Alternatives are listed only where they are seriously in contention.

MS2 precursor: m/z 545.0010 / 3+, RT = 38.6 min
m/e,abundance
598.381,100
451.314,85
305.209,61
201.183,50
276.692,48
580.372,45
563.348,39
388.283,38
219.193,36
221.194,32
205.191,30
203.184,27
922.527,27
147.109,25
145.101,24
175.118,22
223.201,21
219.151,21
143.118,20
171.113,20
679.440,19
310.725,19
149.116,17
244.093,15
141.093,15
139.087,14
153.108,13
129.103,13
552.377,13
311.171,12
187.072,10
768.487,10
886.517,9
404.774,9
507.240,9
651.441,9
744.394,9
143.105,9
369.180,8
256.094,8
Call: K(itraq8)FVADGIFK(itraq8)
Probability: 90%
Modifications: an iTRAQ 8-plex tag on K1 and an iTRAQ 8-plex tag on K9
Formula: C64[13C]14H125N17[15N]2O18
Precursor mass error: -3.0 ppm
Bonds covered: 6 of 8
Residues whose order the peaks leave open: K1-F2, A4-D5
What each peak is: y1 451.314; y2 598.381; y4 768.487; b2 580.372; b3 679.440; b6 922.527; b2-NH3 563.348; a2 552.377; a3 651.441; internal-ADG 244.093; whole tag 305.209

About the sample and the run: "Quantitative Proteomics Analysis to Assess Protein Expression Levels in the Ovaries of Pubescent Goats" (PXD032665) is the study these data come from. Organism(s): Capra hircus. The sample: strain: Anhui white goat; material: ovary; itraq mix: prepubertal and pubertal ovaries. The proteins were cleaved with trypsin. The mass spectrometer used for acquisition was Q Exactive HF.